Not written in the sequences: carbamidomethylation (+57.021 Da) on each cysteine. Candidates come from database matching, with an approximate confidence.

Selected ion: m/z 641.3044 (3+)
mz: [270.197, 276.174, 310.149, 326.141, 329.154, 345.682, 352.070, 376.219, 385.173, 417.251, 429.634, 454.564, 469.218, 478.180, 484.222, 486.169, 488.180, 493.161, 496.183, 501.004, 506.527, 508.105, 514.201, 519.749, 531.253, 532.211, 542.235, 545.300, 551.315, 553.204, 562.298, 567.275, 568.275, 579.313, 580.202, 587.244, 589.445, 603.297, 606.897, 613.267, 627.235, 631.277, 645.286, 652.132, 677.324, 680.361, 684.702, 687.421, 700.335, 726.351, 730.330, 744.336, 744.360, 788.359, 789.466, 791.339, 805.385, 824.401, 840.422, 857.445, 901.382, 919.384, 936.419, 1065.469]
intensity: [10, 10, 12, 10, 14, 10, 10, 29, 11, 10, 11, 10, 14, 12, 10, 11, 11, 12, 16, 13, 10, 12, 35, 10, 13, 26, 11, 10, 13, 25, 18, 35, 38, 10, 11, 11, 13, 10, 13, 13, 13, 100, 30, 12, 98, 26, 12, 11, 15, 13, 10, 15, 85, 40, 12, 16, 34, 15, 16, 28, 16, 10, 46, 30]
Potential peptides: {"M(+15.99)GPTEVLIEMQDWTGAK": "very high, 99%"}
Modified residues: oxidation on M1 | Formula: C83H132N20O28S2 | Calculated mass: 1920.8961 Da | Error: -2.5 ppm | Share of listed intensity explained: 52% | Backbone bonds with an ion: 9 of 16 | Protein match: Fibrinogen beta chain (fgb, A0A8C9XMH8)
Fragment annotation:
y4 376.219
y5 562.298
y6 677.324
y7 805.385
y8 936.419
y9 1065.469
b5 532.211
b6 631.277
b7 744.360
b8 857.445
y7-NH3 788.359
b5-H2O 514.201
b6-CH4SO 567.275
b6-H2O 613.267
b7-CH4SO 680.361
b7-H2O 726.351
int(GPTE) 385.173

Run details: The protease here was trypsin. Instrument: timsTOF Pro.